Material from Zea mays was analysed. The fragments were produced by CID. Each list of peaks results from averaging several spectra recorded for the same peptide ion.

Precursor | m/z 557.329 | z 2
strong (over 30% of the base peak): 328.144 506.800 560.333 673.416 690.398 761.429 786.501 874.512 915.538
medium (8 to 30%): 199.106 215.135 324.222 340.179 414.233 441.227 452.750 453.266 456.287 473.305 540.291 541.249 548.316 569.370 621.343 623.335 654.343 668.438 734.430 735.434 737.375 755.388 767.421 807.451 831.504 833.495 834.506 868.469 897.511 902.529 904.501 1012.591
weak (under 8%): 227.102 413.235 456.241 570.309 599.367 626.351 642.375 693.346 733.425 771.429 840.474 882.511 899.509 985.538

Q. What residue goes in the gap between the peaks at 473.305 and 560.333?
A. Gap 87.028: serine (S), residue mass 87.032.

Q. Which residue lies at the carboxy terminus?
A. Lysine [K].

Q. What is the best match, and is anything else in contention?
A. TPEIISNLVK 99%

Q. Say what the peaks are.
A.
673.416: y6
915.538: y8
506.800: y9(2+)
786.501: y7
560.333: y5
328.144: b3
868.469: b8
473.305: y4
441.227: b4
340.179: int PEI
737.375: b7-H2O
654.343: int PEIISN
548.316: prec-H2O(2+)
414.233: int SNLV
623.335: b6-H2O
755.388: b7
453.266: int PEII
540.291: int PEIIS
1012.591: y9
199.106: b2
413.235: a4
840.474: a8
227.102: int PE

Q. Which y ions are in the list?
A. y4, y5, y6, y7, y8 and y9.

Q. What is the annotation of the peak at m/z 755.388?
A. The identity of the m/z 755.388 peak is b7: the first 7 residues (TPEIISN), charge 1+.